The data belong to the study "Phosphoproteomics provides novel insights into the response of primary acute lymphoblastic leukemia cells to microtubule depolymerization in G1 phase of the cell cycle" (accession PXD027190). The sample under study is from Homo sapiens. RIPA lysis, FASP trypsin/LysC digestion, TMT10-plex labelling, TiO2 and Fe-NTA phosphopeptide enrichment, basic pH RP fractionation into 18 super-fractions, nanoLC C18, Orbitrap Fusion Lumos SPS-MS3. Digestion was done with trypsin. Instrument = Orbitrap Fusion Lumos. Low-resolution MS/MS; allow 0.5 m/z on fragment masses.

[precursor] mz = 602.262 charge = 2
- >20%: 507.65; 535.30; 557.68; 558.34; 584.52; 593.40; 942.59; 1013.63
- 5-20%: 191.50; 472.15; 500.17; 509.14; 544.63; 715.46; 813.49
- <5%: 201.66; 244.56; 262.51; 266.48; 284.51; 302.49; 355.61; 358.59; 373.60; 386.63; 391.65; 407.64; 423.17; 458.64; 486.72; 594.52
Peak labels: 191.50 -> y2, 244.56 -> y3-H2O, 262.51 -> y3, 373.60 -> y4-H2O, 391.65 -> y4, 593.40 -> precursor-H2O++, 715.46 -> b4-H3PO4, 813.49 -> b4, 942.59 -> b5, 1013.63 -> b6
Best match: [TMT6plex]-EC[Carbamidomethyl]T[Phospho]IEATA (confidence 0.90)
Molecular formula: C43[13C]4H80N10[15N]O21PS; Calculated mass: 1202.5093 Da; Explained intensity: 45%; Bonds covered: 3 of 7; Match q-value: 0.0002; From protein: CCHC-type zinc finger nucleic acid binding protein (CNBP, P62633); Protein's organism: Homo sapiens; Precursor neutral mass: 1202.509 Da; Order not shown by the fragments: E1-I4, T7-A8